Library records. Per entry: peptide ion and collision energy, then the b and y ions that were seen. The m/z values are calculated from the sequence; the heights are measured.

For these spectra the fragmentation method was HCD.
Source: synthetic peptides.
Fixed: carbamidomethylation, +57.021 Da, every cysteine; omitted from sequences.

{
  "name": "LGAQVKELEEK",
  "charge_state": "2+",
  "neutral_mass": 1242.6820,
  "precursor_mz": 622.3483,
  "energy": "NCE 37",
  "peaks": [[147.113, 669, "y1"], [171.113, 909, "b2"], [242.150, 340, "b3"], [276.155, 609, "y2"], [370.208, 470, "b4"], [405.198, 190, "y3"], [437.748, 30, "y7^2+"], [469.277, 180, "b5"], [501.777, 80, "y8^2+"], [518.282, 440, "y4"], [537.295, 250, "y9^2+"], [565.806, 629, "y10^2+"], [597.372, 40, "b6"], [647.325, 549, "y5"], [726.414, 280, "b7"], [775.420, 999, "y6"], [839.499, 130, "b8"], [874.488, 729, "y7"], [968.541, 110, "b9"], [1002.547, 140, "y8"], [1073.584, 90, "y9"], [1097.584, 40, "b10"], [1130.605, 170, "y10"]]
}

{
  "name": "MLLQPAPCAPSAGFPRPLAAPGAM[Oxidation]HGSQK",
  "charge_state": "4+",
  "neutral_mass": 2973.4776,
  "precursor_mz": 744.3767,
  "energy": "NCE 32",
  "peaks": [[147.113, 30, "y1"], [245.132, 839, "b2"], [275.171, 10, "y2"], [358.216, 310, "b3"], [362.203, 30, "y3"], [419.225, 70, "y4"], [464.719, 190, "y9^2+"], [486.274, 160, "b4"], [556.284, 70, "y5"], [583.327, 20, "b5"], [654.364, 50, "b6"], [665.007, 140, "y20^3+"], [688.686, 40, "y21^3+"], [703.319, 20, "y6"], [767.401, 80, "y15^2+"], [774.381, 999, "y23^3+"], [798.060, 80, "y24^3+"], [830.411, 150, "y25^3+"], [840.936, 20, "y16^2+"], [869.446, 100, "y17^2+"], [896.455, 10, "b17^2+"], [904.965, 50, "y18^2+"], [911.448, 10, "b8"], [928.431, 80, "y9"], [948.481, 80, "y19^2+"], [982.485, 20, "b9"], [988.516, 70, "b19^2+"], [997.007, 679, "y20^2+"], [999.468, 20, "y10"], [1024.034, 30, "b20^2+"], [1032.526, 240, "y21^2+"], [1112.541, 100, "y22^2+"], [1161.068, 150, "y23^2+"], [1196.586, 10, "y24^2+"]]
}

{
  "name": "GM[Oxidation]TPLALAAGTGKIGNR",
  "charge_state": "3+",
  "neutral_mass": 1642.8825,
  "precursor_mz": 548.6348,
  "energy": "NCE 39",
  "peaks": [[175.119, 230, "y1"], [205.064, 889, "b2"], [289.162, 30, "y2"], [294.185, 330, "y5^2+"], [306.112, 330, "b3"], [322.696, 80, "y6^2+"], [346.183, 450, "y3"], [373.219, 100, "y7^2+"], [401.730, 190, "y8^2+"], [437.249, 320, "y9^2+"], [459.267, 609, "y4"], [472.767, 519, "y10^2+"], [529.309, 330, "y11^2+"], [564.828, 539, "y12^2+"], [587.362, 170, "y5"], [621.370, 240, "y13^2+"], [644.384, 500, "y6"], [669.896, 250, "y14^2+"], [720.420, 60, "y15^2+"], [735.393, 20, "b16^2+"], [745.432, 230, "y7"], [802.453, 889, "y8"], [873.490, 919, "y9"], [944.527, 999, "y10"], [1057.611, 390, "y11"], [1128.648, 400, "y12"], [1241.732, 80, "y13"]]
}

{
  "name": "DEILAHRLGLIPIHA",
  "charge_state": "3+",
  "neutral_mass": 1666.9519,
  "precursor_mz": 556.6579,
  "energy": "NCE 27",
  "peaks": [[227.114, 301, "y2"], [245.077, 612, "b2"], [358.161, 354, "b3"], [418.225, 75, "b7^2+"], [437.251, 215, "y4"], [471.245, 75, "b4"], [474.767, 43, "b8^2+"], [495.316, 97, "y9^2+"], [503.277, 43, "b9^2+"], [542.282, 32, "b5"], [550.335, 32, "y5"], [559.819, 107, "b10^2+"], [563.846, 408, "y10^2+"], [599.364, 774, "y11^2+"], [616.362, 236, "b11^2+"], [655.906, 999, "y12^2+"], [664.888, 150, "b12^2+"], [679.341, 11, "b6"], [712.448, 440, "y13^2+"], [720.440, 43, "y7"], [721.430, 494, "b13^2+"], [833.524, 21, "y8"]]
}

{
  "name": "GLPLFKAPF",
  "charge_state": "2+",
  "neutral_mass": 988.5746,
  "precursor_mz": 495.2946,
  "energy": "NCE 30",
  "peaks": [[171.113, 40, "b2"], [263.139, 190, "y2"], [268.166, 20, "b3"], [334.176, 70, "y3"], [410.242, 999, "y7^2+"], [462.271, 40, "y4"], [609.340, 250, "y5"], [722.424, 80, "y6"], [727.450, 10, "b7"], [819.476, 50, "y7"]]
}